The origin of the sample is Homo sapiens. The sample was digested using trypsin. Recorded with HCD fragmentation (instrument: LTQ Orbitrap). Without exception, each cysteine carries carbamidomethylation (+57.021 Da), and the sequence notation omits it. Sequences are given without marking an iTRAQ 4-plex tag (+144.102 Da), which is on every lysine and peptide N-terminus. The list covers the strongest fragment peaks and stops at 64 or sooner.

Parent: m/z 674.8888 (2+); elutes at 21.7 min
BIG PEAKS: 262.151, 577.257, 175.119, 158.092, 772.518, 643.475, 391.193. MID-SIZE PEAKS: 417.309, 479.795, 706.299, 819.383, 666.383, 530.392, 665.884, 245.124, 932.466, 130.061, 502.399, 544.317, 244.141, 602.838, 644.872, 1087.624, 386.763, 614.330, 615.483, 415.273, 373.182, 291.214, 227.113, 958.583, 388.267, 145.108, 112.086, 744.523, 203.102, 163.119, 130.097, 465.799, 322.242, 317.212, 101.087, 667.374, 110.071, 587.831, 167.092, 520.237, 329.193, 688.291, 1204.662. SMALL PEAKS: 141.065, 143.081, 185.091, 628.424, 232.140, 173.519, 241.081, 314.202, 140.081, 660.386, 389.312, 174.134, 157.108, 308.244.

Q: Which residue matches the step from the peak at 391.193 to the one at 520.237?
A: Subtraction gives 129.044, which matches the residue mass of glutamate (E) (129.043).

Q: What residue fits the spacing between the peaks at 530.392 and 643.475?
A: They sit 113.083 apart, and that matches leucine or isoleucine (L/I) (residue mass 113.084).

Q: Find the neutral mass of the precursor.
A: 1347.763 Da, calculated as (m/z − 1.00728) × 2.

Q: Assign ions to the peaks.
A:
175.119: y1 +R
262.151: y2 +S
391.193: y3 +E
520.237: y4 +E
577.257: y5 +G
706.299: y6 +E
819.383: y7 +L
932.466: y8 +L
417.309: b1 +K
530.392: b2 +L
643.475: b3 +L
772.518: b4 +E
386.763: b4++
415.273: b5++ +G
958.583: b6 +E
479.795: b6++
1087.624: b7 +E
544.317: b7++
587.831: b8++ +S
157.108: y1-H2O
158.092: y1-NH3
244.141: y2-H2O
245.124: y2-NH3
373.182: y3-H2O
688.291: y6-H2O
389.312: a1
502.399: a2
615.483: a3
744.523: a4
665.884: parent-H2O++
112.086: R-NH3 immonium
145.108: tag ion
666.383: parent-H2O++ M+1

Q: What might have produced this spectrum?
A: KLLEGEESR, 99%

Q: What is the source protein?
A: Keratin, type II cytoskeletal 7 (KRT7, P08729), residues 394 to 402 (shared; other genes: 4).